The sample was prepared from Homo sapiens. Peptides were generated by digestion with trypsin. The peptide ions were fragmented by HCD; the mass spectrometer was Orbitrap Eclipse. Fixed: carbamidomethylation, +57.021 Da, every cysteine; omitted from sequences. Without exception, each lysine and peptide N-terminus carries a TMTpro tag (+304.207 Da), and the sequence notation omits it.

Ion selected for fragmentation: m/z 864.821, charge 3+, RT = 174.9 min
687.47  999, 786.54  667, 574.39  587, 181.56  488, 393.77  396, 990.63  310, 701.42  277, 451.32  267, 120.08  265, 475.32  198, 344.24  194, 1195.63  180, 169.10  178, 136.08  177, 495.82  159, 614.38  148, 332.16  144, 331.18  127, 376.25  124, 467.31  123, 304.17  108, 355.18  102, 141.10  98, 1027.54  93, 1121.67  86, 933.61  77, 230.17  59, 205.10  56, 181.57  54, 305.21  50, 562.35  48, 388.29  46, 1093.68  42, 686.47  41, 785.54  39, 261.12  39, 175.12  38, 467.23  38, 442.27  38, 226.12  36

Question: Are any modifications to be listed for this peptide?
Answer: Negative.

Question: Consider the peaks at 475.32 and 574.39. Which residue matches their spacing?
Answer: Spacing 99.07 -> valine (V), residue mass 99.07.

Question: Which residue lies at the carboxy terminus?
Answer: K, lysine.

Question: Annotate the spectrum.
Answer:
  451.32 y_1
  614.38 y_2
  701.42 y_3
  1027.54 y_5
  1195.63 y_7
  376.25 b_1
  475.32 b_2
  574.39 b_3
  687.47 b_4
  786.54 b_5
  933.61 b_6
  990.63 b_7
  1121.67 b_8
  1093.68 a_8
  141.10 internal PA-28
  169.10 internal PA
  205.10 internal FG
  261.12 internal YP
  304.17 internal VFG
  332.16 internal YPA
  120.08 Imm-F
  136.08 Imm-Y
  305.21 intact tag

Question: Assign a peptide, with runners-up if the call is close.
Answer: AVVLVFGMLYPAYYSYK
Confidence: 99%

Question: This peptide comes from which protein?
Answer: Receptor expression-enhancing protein 3 (REEP3, Q6NUK4), residues 9 to 25.

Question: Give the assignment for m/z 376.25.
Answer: The peak at m/z 376.25 belongs to b_1, i.e. the first residue (A), charge 1+.